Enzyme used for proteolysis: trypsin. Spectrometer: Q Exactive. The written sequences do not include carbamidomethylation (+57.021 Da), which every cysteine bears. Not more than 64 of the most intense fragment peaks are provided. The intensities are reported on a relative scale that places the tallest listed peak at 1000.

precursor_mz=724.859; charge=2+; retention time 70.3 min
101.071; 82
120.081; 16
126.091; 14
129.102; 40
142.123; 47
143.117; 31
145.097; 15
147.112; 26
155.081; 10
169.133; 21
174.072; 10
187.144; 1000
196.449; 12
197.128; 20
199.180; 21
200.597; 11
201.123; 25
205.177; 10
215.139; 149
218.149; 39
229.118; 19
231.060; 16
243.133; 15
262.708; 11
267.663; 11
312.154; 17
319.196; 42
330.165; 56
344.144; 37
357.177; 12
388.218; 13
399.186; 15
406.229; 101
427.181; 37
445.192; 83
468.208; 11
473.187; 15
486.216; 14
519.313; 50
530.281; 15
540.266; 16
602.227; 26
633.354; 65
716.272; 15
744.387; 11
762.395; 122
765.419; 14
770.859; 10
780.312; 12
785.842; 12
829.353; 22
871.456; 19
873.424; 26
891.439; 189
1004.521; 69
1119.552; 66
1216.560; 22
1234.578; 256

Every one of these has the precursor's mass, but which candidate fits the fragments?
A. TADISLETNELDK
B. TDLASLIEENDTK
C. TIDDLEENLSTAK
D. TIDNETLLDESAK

Best fit: C

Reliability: firm
Fragment assignments: 147.112 (y1 +K), 218.149 (y2 +A), 319.196 (y3 +T), 406.229 (y4 +S), 519.313 (y5 +L), 633.354 (y6 +N), 762.395 (y7 +E), 891.439 (y8 +E), 1004.521 (y9 +L), 1119.552 (y10 +D), 1234.578 (y11 +D), 215.139 (b2 +TI), 330.165 (b3 +D), 445.192 (b4 +D), 129.102 (y1-H2O), 201.123 (y2-NH3), 388.218 (y4-H2O), 744.387 (y7-H2O), 873.424 (y8-H2O), 1216.560 (y11-H2O), 197.128 (b2-H2O), 312.154 (b3-H2O), 427.181 (b4-H2O), 540.266 (b5-H2O), 187.144 (a2), 229.118 (internal ID), 231.060 (internal DD), 243.133 (internal LE), 344.144 (internal IDD), 357.177 (internal ENL), 473.187 (internal DDLE), 486.216 (internal LEEN)